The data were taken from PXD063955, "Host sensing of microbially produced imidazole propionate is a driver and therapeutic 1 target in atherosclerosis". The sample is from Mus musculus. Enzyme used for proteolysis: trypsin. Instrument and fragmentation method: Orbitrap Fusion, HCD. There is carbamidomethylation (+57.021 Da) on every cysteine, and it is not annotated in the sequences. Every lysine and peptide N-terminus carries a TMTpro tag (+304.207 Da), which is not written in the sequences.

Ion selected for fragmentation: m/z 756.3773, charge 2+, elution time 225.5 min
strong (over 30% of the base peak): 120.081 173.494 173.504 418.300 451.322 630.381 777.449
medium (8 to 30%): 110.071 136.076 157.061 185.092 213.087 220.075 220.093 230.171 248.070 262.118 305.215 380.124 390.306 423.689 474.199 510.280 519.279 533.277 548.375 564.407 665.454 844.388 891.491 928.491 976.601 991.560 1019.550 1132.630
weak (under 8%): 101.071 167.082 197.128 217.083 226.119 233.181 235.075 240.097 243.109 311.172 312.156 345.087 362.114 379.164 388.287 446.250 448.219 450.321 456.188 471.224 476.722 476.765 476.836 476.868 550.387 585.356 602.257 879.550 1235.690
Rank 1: LPDFNQICSN, 99%
PTMs: only the fixed ones
Molecular formula: C59[13C]7H103N15[15N]2O21S
Calculated monoisotopic mass: 1510.7411 Da
Mass error: -0.7 ppm
Bond coverage: 7 of 9
From protein: Mitochondrial-processing peptidase subunit beta (Pmpcb, Q9CXT8)
Location: 474-483
Organism: Mus musculus
Precursor neutral mass: 1510.740 Da
Peptide ends: one end was not made by the enzyme
Fragment ions: [(101.071, "Imm-Q"), (120.081, "Imm-F"), (220.093, "y2"), (305.215, "cleaved tag"), (362.114, "y3-H2O"), (380.124, "y3"), (390.306, "a1"), (418.300, "b1"), (474.199, "internal PDFN"), (602.257, "internal PDFNQ"), (630.381, "b3"), (777.449, "b4"), (891.491, "b5"), (991.560, "a6"), (1019.550, "b6"), (1132.630, "b7")]